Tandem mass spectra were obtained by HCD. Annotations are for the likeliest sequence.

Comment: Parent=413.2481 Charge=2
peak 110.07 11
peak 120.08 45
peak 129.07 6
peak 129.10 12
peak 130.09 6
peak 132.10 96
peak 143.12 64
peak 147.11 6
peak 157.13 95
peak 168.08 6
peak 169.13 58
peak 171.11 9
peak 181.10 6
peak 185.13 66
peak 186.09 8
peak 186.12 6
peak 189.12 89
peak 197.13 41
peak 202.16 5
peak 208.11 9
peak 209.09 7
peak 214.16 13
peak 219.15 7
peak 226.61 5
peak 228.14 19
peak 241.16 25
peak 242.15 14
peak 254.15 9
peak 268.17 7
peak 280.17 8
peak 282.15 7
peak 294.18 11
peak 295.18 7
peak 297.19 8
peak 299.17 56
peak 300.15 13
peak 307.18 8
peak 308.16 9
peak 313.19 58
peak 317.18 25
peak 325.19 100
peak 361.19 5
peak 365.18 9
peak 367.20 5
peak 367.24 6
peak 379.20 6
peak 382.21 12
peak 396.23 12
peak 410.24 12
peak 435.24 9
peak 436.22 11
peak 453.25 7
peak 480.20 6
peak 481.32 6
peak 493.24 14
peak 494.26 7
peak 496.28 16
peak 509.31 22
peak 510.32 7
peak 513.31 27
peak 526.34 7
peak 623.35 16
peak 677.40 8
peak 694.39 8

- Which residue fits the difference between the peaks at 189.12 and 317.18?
  Between the peaks lies a gap of 128.06, matching glutamine (Q), for which the residue mass is 128.06.

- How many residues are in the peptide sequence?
  The peptide is 8 residues long.

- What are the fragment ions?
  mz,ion
132.10,y(1)+ +L
189.12,y(2)+ +G
317.18,y(3)+ +Q
513.31,y(5)+ +PV
185.13,b(2)+ +AL
313.19,b(3)+ +Q
410.24,b(4)+ +P
509.31,b(5)+ +V
694.39,b(7)+ +QG
171.11,y(2)-H2O+
299.17,y(3)-H2O+
496.28,y(5)-NH3+
295.18,b(3)-H2O+
157.13,a(2)+
481.32,a(5)+
169.13,int PV-CO
186.09,int QG
197.13,int PV
214.16,int LQ-CO
228.14,int VQ
242.15,int LQ
325.19,int QPV
382.21,int PVQG
453.25,int QPVQ

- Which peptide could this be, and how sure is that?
  1. ALQPVQGL (prob. 99%)

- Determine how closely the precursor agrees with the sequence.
  The theoretical value, m/z 413.2451, yields a relative error of +7.3 ppm.

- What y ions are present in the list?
  y1, y2, y3 and y5.

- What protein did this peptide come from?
  BLOC-1-related complex subunit 6 (BORCS6, Q96GS4), residues 331 to 338.

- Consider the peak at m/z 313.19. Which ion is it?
  m/z 313.19 is assigned as b(3)+, that is, the first 3 residues (ALQ), charge 1+.